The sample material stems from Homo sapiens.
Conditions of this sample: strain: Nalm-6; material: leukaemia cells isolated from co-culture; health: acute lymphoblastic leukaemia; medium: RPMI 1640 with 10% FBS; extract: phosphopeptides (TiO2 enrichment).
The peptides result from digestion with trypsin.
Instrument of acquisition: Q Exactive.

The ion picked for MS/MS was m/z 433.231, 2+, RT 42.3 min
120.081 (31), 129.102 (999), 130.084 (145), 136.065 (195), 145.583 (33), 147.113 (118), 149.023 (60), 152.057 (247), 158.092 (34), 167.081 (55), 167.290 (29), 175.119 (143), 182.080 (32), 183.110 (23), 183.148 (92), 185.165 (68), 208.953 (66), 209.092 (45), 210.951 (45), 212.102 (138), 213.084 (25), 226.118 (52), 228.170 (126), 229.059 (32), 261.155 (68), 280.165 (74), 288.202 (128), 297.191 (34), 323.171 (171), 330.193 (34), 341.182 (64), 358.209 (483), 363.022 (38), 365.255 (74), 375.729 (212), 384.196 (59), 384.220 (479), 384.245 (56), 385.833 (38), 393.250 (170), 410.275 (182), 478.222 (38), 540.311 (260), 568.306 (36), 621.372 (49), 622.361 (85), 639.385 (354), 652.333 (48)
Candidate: KVS[+79.9663]LPNK
Chance of being right: 0.99
Modified residues: phosphorylation on S3
Elemental formula: C35H65N10O13P
Bonds covered: 4 of 6
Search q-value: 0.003
Neutral mass: 864.447 Da
Order taken from the database: K1-V2, S3-L4
Fragment matches: 147.113 is y1, 261.155 is y2, 358.209 is y3, 228.170 is b2, 129.102 is y1-18, 130.084 is y1-17, 341.182 is y3-17, 540.311 is y5-98, 639.385 is y6-98, 297.191 is b3-98, 410.275 is b4-98, 621.372 is b6-98, 384.245 is parent-98^2